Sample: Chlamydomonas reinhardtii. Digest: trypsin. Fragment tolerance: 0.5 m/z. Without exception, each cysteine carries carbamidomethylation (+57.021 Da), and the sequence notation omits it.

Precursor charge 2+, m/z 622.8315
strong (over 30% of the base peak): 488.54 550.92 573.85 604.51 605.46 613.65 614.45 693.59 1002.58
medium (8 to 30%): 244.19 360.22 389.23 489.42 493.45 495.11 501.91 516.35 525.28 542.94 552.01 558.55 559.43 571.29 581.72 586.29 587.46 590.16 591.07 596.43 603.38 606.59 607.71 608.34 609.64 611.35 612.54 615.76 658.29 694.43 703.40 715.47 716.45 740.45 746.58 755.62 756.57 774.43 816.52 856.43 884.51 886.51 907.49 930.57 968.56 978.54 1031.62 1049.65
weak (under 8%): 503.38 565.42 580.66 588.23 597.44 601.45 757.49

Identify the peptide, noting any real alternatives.
AAATNTGAVVVDR (very high, 99%)

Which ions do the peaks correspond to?
389.23 y3
488.54 y4
516.35 y10^2
587.46 y5 or b7
613.65 prec-18^2
658.29 b8 or y6
715.47 y7
716.45 y7 13C
740.45 b9-17
816.52 y8
856.43 b10
930.57 y9
1031.62 y10